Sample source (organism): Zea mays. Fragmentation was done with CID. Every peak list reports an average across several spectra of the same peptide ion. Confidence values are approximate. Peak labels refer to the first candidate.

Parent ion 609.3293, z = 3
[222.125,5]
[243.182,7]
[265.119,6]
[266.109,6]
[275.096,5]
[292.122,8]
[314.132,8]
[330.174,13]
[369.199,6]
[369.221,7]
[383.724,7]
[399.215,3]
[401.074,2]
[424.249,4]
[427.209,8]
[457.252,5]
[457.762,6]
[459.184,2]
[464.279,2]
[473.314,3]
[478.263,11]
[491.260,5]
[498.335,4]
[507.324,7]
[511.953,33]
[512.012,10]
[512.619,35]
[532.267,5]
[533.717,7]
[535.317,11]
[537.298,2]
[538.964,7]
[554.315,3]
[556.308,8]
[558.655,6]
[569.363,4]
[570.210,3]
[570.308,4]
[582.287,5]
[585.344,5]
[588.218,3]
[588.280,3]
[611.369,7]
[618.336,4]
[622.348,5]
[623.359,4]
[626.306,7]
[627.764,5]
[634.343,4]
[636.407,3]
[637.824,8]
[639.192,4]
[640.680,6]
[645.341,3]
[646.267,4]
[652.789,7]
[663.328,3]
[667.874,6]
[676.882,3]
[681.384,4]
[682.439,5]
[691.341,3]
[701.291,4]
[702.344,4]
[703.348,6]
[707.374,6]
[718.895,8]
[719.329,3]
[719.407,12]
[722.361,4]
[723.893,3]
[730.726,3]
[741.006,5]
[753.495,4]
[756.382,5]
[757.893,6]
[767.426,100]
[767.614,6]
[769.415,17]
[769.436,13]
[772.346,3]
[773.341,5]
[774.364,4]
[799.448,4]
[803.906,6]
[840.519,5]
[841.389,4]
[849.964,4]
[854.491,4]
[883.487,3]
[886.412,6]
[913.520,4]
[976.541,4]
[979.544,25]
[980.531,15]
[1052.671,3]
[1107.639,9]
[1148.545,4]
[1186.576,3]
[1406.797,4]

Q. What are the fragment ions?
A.
464.279,y4
535.317,y5
622.348,y6
769.415,y7
979.544,y9
1107.639,y10
554.315,y10++
718.895,y13++
767.426,y14++
511.953,y14+++
275.096,b2-H2O
459.184,b4-H2O
588.218,b5-H2O
701.291,b6-H2O
1186.576,b10-H2O
265.119,a2
314.132,int(PSE)
427.209,int(PSEL)
623.359,y6 13C
719.407,y13++ 13C
980.531,y9 13C

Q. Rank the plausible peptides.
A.
#1 EYPSELKPLFSAFGLK 99%